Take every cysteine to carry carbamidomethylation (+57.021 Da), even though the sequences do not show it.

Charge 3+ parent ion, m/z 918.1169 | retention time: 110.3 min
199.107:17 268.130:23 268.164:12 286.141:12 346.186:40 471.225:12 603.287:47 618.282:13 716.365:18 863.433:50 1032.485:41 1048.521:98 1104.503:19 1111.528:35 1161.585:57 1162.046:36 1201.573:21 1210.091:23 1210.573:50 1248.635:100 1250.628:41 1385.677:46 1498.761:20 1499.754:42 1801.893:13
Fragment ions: y3 346.186; y5 603.287; y6 716.365; y7 863.433; y9 1048.521; y10 1161.585; y11 1248.635; y12 1385.677; y13 1498.761; y16 1801.893; y22 2+ 1210.091; y22-NH3 2+ 1201.573; internal PT 199.107; internal PTS-H2O 268.130; internal PTS 286.141
Candidates:
1. GIYPTSANFSTDLHSLGQFIQEGNR 90%
Molecular formula: C121H182N34O40 | Calculated mass: 2751.3253 Da | Error: +1.3 ppm | Intensity explained: 66% | Species: Streptococcus mutans | Order not shown by the fragments: G1-Y3, P4-F9, S10-D12, G17-Q18, Q21-E22, G23-R25

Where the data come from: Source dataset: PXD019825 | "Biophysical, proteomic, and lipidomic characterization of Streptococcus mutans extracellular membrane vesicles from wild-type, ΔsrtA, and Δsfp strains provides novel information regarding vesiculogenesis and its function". Sample: Streptococcus mutans serotype C. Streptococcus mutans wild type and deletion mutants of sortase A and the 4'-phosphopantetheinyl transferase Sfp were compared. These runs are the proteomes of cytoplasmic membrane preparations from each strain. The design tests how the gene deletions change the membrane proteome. The digest was prepared with trypsin. Instrument of acquisition: Q Exactive HF.